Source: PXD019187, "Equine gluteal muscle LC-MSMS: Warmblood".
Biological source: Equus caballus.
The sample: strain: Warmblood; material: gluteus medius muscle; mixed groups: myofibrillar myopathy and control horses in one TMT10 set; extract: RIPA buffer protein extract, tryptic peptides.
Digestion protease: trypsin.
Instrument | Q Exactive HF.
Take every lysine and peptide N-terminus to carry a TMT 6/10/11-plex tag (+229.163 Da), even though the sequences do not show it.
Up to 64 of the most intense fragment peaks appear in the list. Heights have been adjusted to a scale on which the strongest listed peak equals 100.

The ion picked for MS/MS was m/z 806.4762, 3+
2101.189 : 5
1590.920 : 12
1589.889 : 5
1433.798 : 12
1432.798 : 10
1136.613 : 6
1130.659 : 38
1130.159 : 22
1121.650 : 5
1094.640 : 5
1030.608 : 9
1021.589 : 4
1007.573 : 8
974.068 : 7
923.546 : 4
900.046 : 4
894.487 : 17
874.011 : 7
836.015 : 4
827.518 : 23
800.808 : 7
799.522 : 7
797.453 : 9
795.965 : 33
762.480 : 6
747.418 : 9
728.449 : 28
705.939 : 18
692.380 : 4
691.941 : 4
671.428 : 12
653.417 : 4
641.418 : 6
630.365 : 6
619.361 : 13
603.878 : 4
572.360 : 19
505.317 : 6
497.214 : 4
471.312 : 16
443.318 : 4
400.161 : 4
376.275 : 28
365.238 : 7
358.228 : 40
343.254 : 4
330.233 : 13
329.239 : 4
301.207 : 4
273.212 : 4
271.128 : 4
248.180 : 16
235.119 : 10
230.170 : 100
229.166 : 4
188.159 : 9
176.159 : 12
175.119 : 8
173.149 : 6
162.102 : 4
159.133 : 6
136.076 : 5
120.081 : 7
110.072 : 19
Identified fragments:
230.170 → tag ion
358.228 → b1
795.965 → y9²⁺
376.275 → y1
728.449 → b5
827.518 → b6
572.360 → b3
705.939 → b9²⁺
894.487 → y5
471.312 → b2
619.361 → y3
330.233 → a1
1590.920 → y9
671.428 → b4
747.418 → y4
1030.608 → y14²⁺
1007.573 → y6
874.011 → y11²⁺
800.808 → prec-NH3³⁺
799.522 → a6
120.081 → imm. F
974.068 → y13²⁺
505.317 → y2
762.480 → b10²⁺
1136.613 → y7
641.418 → b8²⁺
1021.589 → b14²⁺
653.417 → b4-H2O
836.015 → b11²⁺
923.546 → y12²⁺
443.318 → a2
900.046 → b12²⁺
Possible peptides:
  QLTVGVPKEIFQNEK [high]
Precursor mass error: -9.5 ppm | Bonds covered: 13 of 14 | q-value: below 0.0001 | From protein: NAD(P) transhydrogenase, mitochondrial (NNT, A0A3Q2HMT7) | Location: 58-72 | Measured neutral mass: 2416.407 Da